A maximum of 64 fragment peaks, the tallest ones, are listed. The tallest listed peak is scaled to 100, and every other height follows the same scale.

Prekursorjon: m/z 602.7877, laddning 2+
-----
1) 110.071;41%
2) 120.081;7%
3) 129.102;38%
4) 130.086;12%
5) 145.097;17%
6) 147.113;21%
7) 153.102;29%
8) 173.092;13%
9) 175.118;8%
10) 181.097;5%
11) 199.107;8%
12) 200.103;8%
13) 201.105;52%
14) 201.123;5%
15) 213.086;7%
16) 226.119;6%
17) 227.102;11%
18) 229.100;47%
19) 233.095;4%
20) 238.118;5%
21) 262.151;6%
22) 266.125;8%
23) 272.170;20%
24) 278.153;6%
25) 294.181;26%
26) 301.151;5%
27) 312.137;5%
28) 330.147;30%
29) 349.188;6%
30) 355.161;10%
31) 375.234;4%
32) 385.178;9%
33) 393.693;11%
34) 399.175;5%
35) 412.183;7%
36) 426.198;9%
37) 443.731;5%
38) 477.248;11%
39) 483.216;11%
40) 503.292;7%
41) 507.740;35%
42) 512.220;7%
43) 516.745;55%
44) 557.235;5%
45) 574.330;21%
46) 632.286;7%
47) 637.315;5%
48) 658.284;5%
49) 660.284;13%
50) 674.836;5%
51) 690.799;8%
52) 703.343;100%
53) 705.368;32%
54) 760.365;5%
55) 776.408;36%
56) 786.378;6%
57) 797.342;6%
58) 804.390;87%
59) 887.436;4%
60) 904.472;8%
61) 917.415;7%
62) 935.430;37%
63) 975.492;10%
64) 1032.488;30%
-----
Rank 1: ATPMTPEQAMK
Match confidence: almost certain
Formula: C50H85N13O17S2 | Theoretical neutral mass: 1203.5628 Da | Precursor mass error: -1.6 ppm | Share of listed intensity explained: 63% | Measured neutral mass: 1203.561 Da
Annotation:
m/z 129.102: y1-H2O
m/z 130.086: y1-NH3
m/z 145.097: a2
m/z 147.113: y1
m/z 173.092: b2
m/z 181.097: int(TP-H2O)
m/z 199.107: int(TP)
m/z 200.103: int(QA)
m/z 201.105: int(PM-CO)
m/z 227.102: int(PE)
m/z 229.100: int(PM)
m/z 233.095: int(MT)
m/z 278.153: y2
m/z 312.137: int(TPM-H2O)
m/z 330.147: int(TPM)
m/z 349.188: y3
m/z 355.161: int(PEQ)
m/z 393.693: y7-H2O++
m/z 426.198: int(PEQA)
m/z 477.248: y4
m/z 507.740: y9-H2O++
m/z 516.745: y9++
m/z 557.235: int(PEQAM)
m/z 703.343: y6
m/z 786.378: y7-H2O
m/z 804.390: y7
m/z 917.415: y8-H2O
m/z 935.430: y8
m/z 1032.488: y9

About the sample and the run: This sample is of Homo sapiens origin. Digest: trypsin. Fragmentation was done with HCD.